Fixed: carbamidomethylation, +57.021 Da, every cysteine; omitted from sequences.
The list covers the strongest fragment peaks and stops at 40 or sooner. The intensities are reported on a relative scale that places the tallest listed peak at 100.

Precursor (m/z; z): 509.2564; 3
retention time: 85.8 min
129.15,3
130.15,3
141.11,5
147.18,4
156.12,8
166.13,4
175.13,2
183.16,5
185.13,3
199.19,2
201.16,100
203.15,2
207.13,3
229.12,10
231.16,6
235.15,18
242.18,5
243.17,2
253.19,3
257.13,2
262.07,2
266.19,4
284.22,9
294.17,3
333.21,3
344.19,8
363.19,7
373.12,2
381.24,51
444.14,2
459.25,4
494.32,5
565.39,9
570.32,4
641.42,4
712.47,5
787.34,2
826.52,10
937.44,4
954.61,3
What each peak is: y1 +K (147.18) | y2 +H (284.22) | y3 +P (381.24) | y4 +I (494.32) | y5 +A (565.39) | y6 +F (712.47) | y7 +N (826.52) | y8 +Q (954.61) | b2 +DI (229.12) | b3 +D (344.19) | b4 +D (459.25) | y1-H2O (129.15) | y2-H2O (266.19) | a2 (201.16)
Peptide call: DIDDLQNFAIPHK
Confidence in the match: 0.99
Alternatives: none
Modified residues: none
Formula: C68H104N18O22
Theoretical neutral mass: 1524.7573 Da
Precursor error: -6.5 ppm
Explained intensity: 68%
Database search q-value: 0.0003
Taxon: Prymnesium parvum
Observed mass: 1524.747 Da
Stretches of unproven order: D1-I2

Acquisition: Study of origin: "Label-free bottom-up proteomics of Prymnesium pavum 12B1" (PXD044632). Taxonomy: Prymnesium parvum. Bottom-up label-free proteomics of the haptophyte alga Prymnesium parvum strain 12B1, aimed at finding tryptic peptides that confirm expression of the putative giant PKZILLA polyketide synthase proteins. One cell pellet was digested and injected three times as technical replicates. The protease here was trypsin. Instrument: Orbitrap Fusion, HCD. Low-resolution MS/MS; allow 0.5 m/z on fragment masses.